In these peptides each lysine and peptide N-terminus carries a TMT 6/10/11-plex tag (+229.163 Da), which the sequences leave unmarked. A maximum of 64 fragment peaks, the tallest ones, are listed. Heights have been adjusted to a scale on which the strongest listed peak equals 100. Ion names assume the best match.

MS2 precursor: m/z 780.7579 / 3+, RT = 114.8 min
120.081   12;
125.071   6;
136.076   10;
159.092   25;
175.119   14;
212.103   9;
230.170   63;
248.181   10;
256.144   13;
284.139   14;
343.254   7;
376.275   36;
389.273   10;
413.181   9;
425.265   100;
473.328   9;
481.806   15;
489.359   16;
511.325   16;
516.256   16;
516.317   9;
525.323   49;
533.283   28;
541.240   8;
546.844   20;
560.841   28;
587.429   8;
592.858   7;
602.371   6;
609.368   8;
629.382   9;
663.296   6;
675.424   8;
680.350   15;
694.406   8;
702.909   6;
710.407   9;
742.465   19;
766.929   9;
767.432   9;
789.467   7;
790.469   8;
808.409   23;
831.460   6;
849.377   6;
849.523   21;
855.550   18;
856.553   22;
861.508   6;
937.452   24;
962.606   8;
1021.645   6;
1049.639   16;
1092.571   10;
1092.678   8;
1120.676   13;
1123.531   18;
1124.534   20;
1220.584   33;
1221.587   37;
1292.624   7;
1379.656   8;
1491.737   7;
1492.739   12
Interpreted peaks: 175.119 y1; 533.283 y4; 680.350 y5; 808.409 y6; 937.452 y7; 1123.531 y8; 1220.584 y9; 1491.737 y12; 587.429 b1; 849.523 b3; 425.265 b3^2+; 962.606 b4; 481.806 b4^2+; 1049.639 b5; 525.323 b5^2+; 1120.676 b6; 560.841 b6^2+; 609.368 b7^2+; 766.929 b9^2+; 516.256 y4-NH3; 516.317 b5-H2O^2+; 1021.645 a5; 1092.678 a6; 212.103 int(PN); 256.144 int(PW-CO); 284.139 int(PW); 413.181 int(PWE); 541.240 int(PWEQ); 120.081 immonium F; 159.092 immonium W; 230.170 cleaved tag; 767.432 b9^2+ isotope; 1124.534 y8 isotope; 1221.587 y9 isotope; 1492.739 y12 isotope
Top hit: KFDLSAPWEQFPNFR (confidence 99%)
Modified residues: only the fixed ones; Monoisotopic mass: 2339.2468 Da; Bond coverage: 11 of 14; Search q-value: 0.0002; Source protein: NADH dehydrogenase [ubiquinone] iron-sulfur protein 3, mitochondrial (ND-30, Q9VZU4)

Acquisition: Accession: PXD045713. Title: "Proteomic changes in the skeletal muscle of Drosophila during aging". The sample analysed here came from Drosophila melanogaster. Conditions of this sample: run type: fraction series; strain: w1118; material: thorax (skeletal muscle), male; mixed conditions: age 1 week and 8 weeks; fraction: 12. The enzyme used for digestion was trypsin. Setup: Orbitrap Fusion, HCD.